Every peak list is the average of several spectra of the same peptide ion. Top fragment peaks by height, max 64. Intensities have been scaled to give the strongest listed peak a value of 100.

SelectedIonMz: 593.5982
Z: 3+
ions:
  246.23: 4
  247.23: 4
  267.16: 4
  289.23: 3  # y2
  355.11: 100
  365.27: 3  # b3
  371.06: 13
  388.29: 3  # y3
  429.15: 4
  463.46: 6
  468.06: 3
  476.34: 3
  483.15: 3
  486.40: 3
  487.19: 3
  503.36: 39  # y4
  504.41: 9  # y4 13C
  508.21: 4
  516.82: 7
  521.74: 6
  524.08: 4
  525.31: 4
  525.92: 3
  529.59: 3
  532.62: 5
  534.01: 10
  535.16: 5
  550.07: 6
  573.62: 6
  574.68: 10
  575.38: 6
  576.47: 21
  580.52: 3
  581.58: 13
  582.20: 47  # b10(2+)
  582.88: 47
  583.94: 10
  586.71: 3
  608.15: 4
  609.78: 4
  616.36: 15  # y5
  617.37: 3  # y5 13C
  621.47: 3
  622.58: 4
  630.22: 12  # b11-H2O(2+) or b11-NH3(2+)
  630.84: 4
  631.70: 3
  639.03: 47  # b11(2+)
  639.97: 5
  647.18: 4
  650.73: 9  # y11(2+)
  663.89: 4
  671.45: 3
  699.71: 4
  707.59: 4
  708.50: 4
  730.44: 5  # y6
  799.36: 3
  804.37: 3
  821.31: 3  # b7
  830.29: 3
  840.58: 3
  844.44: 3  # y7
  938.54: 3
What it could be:
  NSYNNNNNNNIDVNR (99%)
Modifications: none | Formula: C69H107N27O29 | Cleavages seen: 9 of 14 | Order not shown by the fragments: N1-Y3, N14-R15

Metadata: Sample organism: Plasmodium falciparum. Tandem mass spectra were obtained by CID. Fragment m/z values are accurate only to about 0.5.